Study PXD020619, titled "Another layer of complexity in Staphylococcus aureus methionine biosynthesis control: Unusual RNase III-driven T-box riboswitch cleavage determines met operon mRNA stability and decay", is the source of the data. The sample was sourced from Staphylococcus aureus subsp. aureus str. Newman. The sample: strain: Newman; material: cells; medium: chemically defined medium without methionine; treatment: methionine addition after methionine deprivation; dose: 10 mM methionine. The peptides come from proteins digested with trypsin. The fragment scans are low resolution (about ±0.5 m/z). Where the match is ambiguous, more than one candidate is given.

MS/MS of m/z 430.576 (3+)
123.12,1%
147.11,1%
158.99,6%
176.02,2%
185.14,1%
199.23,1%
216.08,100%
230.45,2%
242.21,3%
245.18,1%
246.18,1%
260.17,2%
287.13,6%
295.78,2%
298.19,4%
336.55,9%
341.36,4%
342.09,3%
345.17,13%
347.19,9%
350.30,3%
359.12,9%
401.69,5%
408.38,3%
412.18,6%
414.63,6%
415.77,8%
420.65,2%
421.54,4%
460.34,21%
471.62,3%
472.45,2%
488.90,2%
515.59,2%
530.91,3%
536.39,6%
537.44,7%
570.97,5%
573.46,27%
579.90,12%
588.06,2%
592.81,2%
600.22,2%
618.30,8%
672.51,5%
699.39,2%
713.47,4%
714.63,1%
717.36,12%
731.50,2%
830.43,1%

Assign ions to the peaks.
y1 (147.11), y3 (347.19), y4 (460.34), y5 (573.46), y6 (672.51), y6++ (336.55), y10++ (579.90), b5 (618.30), b6 (717.36), b6++ (359.12), b7 (830.43), b7++ (415.77), b6-H2O (699.39)

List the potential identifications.
MKNDEVLLSIK
ID confidence: almost certain